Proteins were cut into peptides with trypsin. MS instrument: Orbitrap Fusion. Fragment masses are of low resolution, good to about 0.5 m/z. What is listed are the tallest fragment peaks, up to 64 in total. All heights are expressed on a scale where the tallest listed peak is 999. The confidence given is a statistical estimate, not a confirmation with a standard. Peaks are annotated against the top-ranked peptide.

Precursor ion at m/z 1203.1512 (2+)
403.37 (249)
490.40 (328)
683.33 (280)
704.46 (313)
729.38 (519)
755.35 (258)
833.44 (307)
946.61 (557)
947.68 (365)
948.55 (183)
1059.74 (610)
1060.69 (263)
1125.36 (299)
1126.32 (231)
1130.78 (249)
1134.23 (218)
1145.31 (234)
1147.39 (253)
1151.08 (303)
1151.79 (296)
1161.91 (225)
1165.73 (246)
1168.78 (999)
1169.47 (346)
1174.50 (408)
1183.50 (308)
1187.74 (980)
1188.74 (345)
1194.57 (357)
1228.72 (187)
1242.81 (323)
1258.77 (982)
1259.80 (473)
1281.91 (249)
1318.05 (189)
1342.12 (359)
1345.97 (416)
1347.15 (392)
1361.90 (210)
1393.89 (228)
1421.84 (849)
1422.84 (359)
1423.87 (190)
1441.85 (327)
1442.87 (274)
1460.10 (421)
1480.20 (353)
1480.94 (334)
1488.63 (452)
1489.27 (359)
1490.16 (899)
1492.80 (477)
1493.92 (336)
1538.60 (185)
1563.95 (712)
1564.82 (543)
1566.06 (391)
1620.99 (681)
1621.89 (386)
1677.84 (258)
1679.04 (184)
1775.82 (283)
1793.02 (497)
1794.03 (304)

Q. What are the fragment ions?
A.
  403.37 y3
  490.40 y4
  704.46 y6
  833.44 y7
  946.61 y8
  1059.74 y9
  1187.74 y10
  1258.77 y11
  1421.84 y12
  1492.80 y13
  1563.95 y14
  1677.84 y15
  1793.02 y16
  1441.85 b14-H2O
  1194.57 prec-H2O²⁺
  947.68 y8+i
  1060.69 y9+i
  1188.74 y10+i
  1259.80 y11+i
  1422.84 y12+i
  1493.92 y13+i
  1564.82 y14+i
  1794.03 y16+i

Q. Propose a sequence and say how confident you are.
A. VISVTIDNAAYAQILETLSQQK (near certain)

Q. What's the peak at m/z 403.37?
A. Peak m/z 403.37 -> y3: the last 3 residues (QQK), charge 1+.

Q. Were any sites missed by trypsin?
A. None.

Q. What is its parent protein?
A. V-type ATP synthase subunit C (B2M23_17660, A0AAC9QWU5), residues 152 to 173 (not unique: other genes encoding it, 2).

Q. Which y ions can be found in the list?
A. y3, y4, y6, y7, y8, y9, y10, y11, y12, y13, y14, y15 and y16.